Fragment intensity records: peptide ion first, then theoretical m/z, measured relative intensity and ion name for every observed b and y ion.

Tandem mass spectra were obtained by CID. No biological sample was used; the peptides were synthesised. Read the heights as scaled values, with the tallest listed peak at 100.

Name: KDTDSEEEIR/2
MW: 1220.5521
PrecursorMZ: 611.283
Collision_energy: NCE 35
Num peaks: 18
244.129 19 b2
288.203 61 y2
345.177 29 b3
403.164 6 b7++
417.246 39 y3
460.204 39 b4
524.227 23 b9++
546.288 68 y4
547.236 45 b5
675.331 42 y5
676.278 16 b6
762.363 77 y6
805.321 16 b7
877.390 19 y7
934.364 74 b8
978.437 77 y8
1047.448 19 b9
1093.464 100 y9

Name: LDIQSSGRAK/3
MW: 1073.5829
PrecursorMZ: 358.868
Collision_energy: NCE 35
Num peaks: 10
229.118 16 b2
259.656 1 y5++
303.172 6 y6++
342.202 1 b3
367.201 5 y7++
423.743 100 y8++
431.272 1 y4
481.257 85 y9++
518.305 1 y5
605.337 4 y6

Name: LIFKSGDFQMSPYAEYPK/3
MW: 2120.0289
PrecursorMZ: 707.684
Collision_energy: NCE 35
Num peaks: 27
227.175 8 b2
374.244 12 b3
407.229 12 y3
434.216 46 y7++
477.732 27 y8++
502.339 8 b4
518.777 19 b9++
543.252 12 y9++
584.297 42 b10++
607.309 12 y5
627.813 96 b11++
676.339 15 b12++
680.816 8 y11++
761.419 4 b7
770.372 15 y6
810.356 15 y14++
857.911 8 b15++
867.425 100 y7
874.403 88 y15++
908.488 8 b8
939.443 27 b16++
947.938 46 y16++
954.457 38 y8
1036.546 15 b9
1085.497 23 y9
1167.587 12 b10
1254.619 12 b11